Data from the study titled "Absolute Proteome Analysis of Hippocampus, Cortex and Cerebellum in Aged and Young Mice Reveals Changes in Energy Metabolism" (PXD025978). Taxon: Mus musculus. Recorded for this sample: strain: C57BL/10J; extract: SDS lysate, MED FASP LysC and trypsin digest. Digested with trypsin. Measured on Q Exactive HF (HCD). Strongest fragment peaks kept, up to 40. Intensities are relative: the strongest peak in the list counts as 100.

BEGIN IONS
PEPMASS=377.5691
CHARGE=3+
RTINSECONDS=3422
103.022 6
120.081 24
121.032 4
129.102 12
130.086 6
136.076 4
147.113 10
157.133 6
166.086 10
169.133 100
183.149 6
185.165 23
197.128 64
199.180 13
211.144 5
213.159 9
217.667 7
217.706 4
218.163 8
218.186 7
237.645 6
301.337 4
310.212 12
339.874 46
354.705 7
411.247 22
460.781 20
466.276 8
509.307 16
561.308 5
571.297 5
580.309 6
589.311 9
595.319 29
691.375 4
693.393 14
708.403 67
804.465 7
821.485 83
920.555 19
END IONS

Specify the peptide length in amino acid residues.
9 amino acid residues.

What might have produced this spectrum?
{"IPVIIERYK": "99%"}

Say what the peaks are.
y1	147.113
y3	466.276
y4	595.319
y5	708.403
y5++	354.705
y6	821.485
y6++	411.247
y7	920.555
y7++	460.781
y8++	509.307
y8+++	339.874
b2	211.144
b3	310.212
y1-H2O	129.102
y1-NH3	130.086
y5-NH3	691.375
y6-NH3	804.465
a2	183.149
internal-PV-CO	169.133
internal-VI-CO	185.165
internal-PV	197.128
internal-VI	213.159
imm Y	136.076